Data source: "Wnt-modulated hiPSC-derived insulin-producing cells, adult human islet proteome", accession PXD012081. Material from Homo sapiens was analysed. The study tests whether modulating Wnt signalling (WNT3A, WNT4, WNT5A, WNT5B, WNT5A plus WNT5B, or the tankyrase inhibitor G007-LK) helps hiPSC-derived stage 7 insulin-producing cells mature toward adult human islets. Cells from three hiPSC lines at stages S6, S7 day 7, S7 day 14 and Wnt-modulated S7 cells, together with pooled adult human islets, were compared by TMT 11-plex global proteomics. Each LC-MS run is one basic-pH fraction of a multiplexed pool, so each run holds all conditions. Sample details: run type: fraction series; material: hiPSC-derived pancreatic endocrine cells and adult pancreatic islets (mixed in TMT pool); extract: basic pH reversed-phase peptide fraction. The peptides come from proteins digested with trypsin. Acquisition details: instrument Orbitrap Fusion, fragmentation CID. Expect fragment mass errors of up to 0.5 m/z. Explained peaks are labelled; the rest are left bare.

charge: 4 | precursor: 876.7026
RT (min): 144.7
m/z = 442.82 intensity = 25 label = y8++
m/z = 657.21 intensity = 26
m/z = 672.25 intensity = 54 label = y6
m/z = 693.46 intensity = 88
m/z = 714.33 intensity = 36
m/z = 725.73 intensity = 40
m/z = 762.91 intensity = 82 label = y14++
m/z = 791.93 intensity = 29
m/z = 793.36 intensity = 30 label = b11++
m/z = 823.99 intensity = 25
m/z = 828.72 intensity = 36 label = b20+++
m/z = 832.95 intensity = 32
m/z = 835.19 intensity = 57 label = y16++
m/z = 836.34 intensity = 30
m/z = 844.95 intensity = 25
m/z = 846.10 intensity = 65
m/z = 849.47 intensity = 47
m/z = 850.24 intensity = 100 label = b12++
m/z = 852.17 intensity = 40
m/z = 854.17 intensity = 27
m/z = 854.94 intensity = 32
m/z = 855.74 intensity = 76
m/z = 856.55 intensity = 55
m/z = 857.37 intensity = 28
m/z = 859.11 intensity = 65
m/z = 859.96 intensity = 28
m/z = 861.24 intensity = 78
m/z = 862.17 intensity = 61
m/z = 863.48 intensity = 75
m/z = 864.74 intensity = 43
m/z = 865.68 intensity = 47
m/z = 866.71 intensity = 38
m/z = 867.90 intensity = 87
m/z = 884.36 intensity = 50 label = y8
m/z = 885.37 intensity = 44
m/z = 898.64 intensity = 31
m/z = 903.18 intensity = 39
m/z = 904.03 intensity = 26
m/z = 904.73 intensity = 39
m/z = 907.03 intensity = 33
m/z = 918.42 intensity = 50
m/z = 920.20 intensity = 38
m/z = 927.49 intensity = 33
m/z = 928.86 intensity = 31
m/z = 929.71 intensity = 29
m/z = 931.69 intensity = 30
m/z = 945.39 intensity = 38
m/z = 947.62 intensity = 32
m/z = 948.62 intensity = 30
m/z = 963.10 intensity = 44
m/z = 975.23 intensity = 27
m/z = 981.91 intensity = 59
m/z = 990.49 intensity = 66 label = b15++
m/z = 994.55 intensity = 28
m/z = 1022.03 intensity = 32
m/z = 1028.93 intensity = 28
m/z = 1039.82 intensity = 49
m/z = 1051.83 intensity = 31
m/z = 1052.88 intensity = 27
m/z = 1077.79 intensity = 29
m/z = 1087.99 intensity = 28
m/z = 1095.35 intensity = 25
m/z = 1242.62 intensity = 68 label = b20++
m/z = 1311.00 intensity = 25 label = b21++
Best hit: [+229.1629]-RGEIEELQQC[+57.0215]LLHSGPPPPDHPDAAEILR
ID confidence: 0.90
Calculated monoisotopic mass: 3502.7830 Da | Precursor error: -0.5 ppm | Explained intensity: 22% | Bonds covered: 7 of 28 | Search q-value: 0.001 | Protein's organism: Homo sapiens | Precursor neutral mass: 3502.781 Da